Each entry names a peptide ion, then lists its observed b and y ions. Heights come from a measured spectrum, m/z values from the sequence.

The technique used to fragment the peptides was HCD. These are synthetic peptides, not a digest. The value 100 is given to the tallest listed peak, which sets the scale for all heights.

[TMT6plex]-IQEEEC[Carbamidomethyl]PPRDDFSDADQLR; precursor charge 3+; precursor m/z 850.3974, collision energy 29
175.119	45	y1
288.203	5	y2
343.254	33	b1
416.262	97	y3
471.313	18	b2
531.289	4	y4
600.355	21	b3
602.326	84	y5
684.843	8	b9 2+
717.353	5	y6
717.834	2	y12 2+
729.398	28	b4
742.356	18	b10 2+
766.360	20	y13 2+
799.870	64	b11 2+
804.385	10	y7
846.376	41	y14 2+
858.441	50	b5
873.404	7	b12 2+
910.897	16	y15 2+
916.920	6	b13 2+
951.453	46	y8
974.433	92	b14 2+
975.418	36	y16 2+
1009.952	11	b15 2+
1018.471	42	b6
1039.940	8	y17 2+
1066.480	16	y9
1067.465	100	b16 2+
1103.969	21	y18 2+
1115.524	2	b7
1131.495	21	b17 2+
1181.507	12	y10
1188.037	17	b18 2+
1212.577	1	b8

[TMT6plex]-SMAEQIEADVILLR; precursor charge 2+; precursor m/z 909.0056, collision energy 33
175.119	57	y1
288.203	12	y2
317.202	40	b1
401.287	7	y3
448.243	37	b2
519.280	24	b3
613.440	100	y5
648.322	38	b4
728.466	7	y6
776.381	63	b5
799.504	25	y7
889.465	28	b6
928.546	24	y8
1018.508	26	b7
1041.630	21	y9
1089.545	12	b8
1169.689	18	y10
1204.572	54	b9
1298.731	18	y11
1303.640	18	b10
1369.769	15	y12
1416.724	6	b11
1500.809	5	y13

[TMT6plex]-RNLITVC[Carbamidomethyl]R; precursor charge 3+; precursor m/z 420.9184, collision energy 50
175.119	100	y1
193.639	85	b1 2+
250.661	81	b2 2+
307.203	30	b3 2+
335.150	33	y2
363.745	10	b4 2+
386.271	18	b1
434.218	19	y3
500.314	12	b2
535.266	38	y4
613.398	12	b3
648.350	10	y5
726.482	3	b4
761.434	3	y6

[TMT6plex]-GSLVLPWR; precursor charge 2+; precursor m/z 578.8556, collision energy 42
175.119	82	y1
287.192	10	b1
361.198	4	y2
374.224	27	b2
458.251	25	y3
487.308	74	b3
571.335	8	y4
586.376	100	b4
670.404	5	y5
699.460	40	b5
783.488	2	y6
870.520	3	y7

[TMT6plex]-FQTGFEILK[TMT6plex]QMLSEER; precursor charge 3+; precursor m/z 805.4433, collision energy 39
175.119	92	y1
304.162	100	y2
377.239	60	b1
433.204	7	y3
505.297	36	b2
520.236	26	y4
606.345	17	b3
625.342	13	y8 2+
633.320	15	y5
663.366	21	b4
681.884	11	y9 2+
738.426	33	y10 2+
761.955	46	b9 2+
764.361	19	y6
802.948	12	y11 2+
810.435	26	b5
825.985	39	b10 2+
891.505	36	b11 2+
892.419	19	y7
904.993	17	y13 2+
939.477	56	b6
948.047	15	b12 2+
955.516	24	y14 2+
1019.546	20	y15 2+
1052.561	15	b7
1056.084	15	b14 2+
1120.605	30	b15 2+
1165.646	11	b8
1362.761	8	y9

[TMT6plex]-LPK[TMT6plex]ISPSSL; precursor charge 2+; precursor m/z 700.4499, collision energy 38
132.102	2	y1
219.134	5	y2
306.166	3	y3
343.254	100	b1
403.219	17	y4
440.307	2	b2
455.828	28	b4 2+
490.251	5	y5
499.344	54	b5 2+
529.326	3	y8 2+
547.871	2	b6 2+
591.387	21	b7 2+
634.903	13	b8 2+
797.565	6	b3
910.649	4	b4
960.593	2	y7
997.681	5	b5
1057.646	48	y8

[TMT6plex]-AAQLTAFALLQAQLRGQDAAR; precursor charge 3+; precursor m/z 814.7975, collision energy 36
175.119	56	y1
246.156	4	y2
301.207	28	b1
317.193	100	y3
372.244	20	b2
500.303	26	b3
613.387	20	b4
617.300	15	y6
714.435	19	b5
755.926	6	y14 2+
785.472	39	b6
829.460	7	y15 2+
864.979	13	y16 2+
913.546	9	b15 2+
915.503	22	y17 2+
932.540	19	b7
972.045	26	y18 2+
1003.577	33	b8
1036.074	20	y19 2+
1063.600	87	b18 2+
1071.593	39	y20 2+
1099.118	13	b19 2+
1116.661	22	b9
1134.637	30	b20 2+
1229.745	11	b10

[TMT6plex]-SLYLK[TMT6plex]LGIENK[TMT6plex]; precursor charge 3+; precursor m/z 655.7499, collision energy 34
317.202	54	b1
376.276	52	y1
430.286	35	b2
490.319	51	y2
532.349	100	b5 2+
588.891	97	b6 2+
593.350	32	b3
617.402	85	b7 2+
619.361	64	y3
630.408	42	y7 2+
673.944	60	b8 2+
686.950	30	y8 2+
706.434	22	b4
732.445	23	y4
738.466	40	b9 2+
768.482	33	y9 2+
789.467	58	y5
795.487	13	b10 2+
825.024	22	y10 2+
902.551	29	y6
1063.692	4	b5

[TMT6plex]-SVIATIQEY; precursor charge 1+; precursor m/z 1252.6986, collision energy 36
182.081	3	y1
317.202	51	b1
416.271	100	b2
529.355	90	b3
600.392	92	b4
701.440	66	b5
814.524	9	b6
942.582	7	b7
1071.625	2	b8